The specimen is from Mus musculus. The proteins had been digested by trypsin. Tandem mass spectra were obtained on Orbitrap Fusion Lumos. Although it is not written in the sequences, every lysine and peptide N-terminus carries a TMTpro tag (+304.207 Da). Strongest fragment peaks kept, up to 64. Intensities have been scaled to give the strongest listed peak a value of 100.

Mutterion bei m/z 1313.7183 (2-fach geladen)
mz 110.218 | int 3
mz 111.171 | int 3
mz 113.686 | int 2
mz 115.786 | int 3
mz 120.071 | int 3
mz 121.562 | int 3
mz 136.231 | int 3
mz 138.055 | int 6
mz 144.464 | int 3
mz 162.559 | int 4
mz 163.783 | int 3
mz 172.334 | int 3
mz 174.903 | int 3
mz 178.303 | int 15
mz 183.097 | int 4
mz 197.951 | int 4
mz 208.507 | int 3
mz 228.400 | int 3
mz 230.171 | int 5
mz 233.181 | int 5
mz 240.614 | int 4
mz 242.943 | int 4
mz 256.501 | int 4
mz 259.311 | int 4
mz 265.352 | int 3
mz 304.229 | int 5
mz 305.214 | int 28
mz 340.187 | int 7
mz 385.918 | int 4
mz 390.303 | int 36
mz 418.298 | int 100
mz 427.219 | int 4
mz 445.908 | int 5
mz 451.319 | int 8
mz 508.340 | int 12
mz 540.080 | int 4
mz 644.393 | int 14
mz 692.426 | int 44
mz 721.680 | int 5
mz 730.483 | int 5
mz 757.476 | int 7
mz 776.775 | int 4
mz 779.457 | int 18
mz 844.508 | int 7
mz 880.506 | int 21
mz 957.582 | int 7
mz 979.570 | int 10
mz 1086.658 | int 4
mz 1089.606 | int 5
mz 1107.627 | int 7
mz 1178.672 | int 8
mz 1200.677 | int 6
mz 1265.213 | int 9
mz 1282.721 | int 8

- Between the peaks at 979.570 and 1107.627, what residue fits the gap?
  Difference 128.057, in line with glutamine (Q) (residue mass 128.059).

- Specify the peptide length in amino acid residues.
  Length: 19 residues.

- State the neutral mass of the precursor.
  2625.422 Da; that is (m/z − 1.00728) times 2.

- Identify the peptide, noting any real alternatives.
  IPEISIQDM[Oxidation]TAQVTSPSGK, probability 99%

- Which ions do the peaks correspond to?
  305.214 -> intact tag | 340.187 -> internal PEI | 390.303 -> a1 | 418.298 -> b1 | 427.219 -> internal PEIS | 451.319 -> y1 | 508.340 -> y2 | 644.393 -> b3 | 692.426 -> y4 | 757.476 -> b4 | 779.457 -> y5 | 844.508 -> b5 | 880.506 -> y6 | 979.570 -> y7 | 1107.627 -> y8 | 1178.672 -> y9 | 1200.677 -> b8

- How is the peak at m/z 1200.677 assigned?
  You are looking at b8 at m/z 1200.677, which corresponds to the first 8 residues (IPEISIQD), charge 1+.